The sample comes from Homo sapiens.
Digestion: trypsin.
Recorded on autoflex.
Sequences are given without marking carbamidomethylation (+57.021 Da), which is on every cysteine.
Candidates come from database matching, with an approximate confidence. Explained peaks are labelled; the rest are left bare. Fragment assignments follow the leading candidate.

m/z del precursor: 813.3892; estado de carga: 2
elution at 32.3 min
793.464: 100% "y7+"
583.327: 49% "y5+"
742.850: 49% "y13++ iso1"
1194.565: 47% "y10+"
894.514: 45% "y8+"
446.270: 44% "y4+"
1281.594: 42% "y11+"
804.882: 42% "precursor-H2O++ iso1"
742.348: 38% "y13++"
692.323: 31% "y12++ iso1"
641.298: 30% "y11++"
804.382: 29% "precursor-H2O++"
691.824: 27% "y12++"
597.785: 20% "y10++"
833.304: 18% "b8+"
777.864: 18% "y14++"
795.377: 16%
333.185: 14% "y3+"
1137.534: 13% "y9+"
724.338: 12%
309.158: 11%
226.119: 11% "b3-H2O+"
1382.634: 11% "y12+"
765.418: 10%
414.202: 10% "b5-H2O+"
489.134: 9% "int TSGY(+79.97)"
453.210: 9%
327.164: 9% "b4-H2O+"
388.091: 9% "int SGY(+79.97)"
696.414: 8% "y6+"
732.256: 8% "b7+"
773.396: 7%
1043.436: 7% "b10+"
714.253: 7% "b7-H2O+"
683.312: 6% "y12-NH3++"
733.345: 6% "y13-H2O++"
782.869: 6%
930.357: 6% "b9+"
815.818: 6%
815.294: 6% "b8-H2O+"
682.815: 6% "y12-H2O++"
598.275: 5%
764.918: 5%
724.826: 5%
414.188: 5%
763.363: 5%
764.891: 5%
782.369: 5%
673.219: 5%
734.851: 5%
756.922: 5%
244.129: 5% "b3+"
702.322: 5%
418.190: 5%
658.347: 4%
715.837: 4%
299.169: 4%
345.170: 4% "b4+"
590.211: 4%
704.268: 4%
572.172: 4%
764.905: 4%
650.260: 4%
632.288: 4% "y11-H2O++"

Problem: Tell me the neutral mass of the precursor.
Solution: 1624.764 Da, i.e. (m/z − 1.00728) × 2.

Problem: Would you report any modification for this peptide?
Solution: Yes. To be listed: phosphorylation on Y7.

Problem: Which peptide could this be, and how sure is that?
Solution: AATTSGY(+79.97)TPLHLSAR
Confidence: 99%